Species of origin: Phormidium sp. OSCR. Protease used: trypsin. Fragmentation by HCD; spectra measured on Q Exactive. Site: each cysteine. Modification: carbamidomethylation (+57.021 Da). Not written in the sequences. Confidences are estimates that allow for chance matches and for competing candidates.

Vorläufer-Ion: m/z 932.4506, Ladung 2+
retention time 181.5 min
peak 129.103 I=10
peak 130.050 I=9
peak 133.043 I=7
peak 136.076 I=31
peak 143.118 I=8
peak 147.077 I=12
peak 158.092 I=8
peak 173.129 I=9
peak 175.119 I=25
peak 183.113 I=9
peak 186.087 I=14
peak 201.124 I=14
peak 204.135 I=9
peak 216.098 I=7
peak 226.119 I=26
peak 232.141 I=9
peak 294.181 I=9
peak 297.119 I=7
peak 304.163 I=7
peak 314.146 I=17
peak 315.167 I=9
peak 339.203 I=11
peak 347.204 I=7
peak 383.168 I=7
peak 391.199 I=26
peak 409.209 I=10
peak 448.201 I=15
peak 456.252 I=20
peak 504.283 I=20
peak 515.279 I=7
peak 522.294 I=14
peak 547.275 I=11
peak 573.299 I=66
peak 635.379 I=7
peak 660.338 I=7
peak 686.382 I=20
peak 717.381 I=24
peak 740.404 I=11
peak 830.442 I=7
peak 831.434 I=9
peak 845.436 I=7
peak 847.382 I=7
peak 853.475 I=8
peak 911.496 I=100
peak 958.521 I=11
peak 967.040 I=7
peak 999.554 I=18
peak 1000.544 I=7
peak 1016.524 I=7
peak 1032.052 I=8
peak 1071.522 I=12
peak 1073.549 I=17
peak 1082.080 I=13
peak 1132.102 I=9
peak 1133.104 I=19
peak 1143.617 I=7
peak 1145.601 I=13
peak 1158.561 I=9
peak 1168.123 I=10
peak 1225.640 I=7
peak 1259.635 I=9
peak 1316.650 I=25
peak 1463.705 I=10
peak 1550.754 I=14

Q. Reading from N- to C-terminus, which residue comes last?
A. K = lysine.

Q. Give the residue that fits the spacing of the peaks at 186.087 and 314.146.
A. The distance between the peaks is 128.059, which fits the residue mass of glutamine (Q), 128.059.

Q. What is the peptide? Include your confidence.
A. NAQSFGWDLQGLVDEGK
ID confidence: secure, 99%

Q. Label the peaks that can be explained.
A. y1-H2O (129.10); a2 (158.09); b2 (186.09); y2 (204.14); b3-NH3 (297.12); b3 (314.15); y3-H2O (315.17); b4-H2O (383.17); y4 (448.20); y5 (547.28); y7 (717.38); y8 (845.44); y9 (958.52); y10 (1073.55); y11 (1259.64); y12 (1316.65); y13 (1463.71); y14 (1550.75)

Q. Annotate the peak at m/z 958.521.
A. m/z 958.521 = y9; the last 9 residues (LQGLVDEGK), charge 1+.

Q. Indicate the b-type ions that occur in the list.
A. b2 and b3.

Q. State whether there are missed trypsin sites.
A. Count: 0.

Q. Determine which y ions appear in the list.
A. y2, y4, y5, y7, y8, y9, y10, y11, y12, y13 and y14.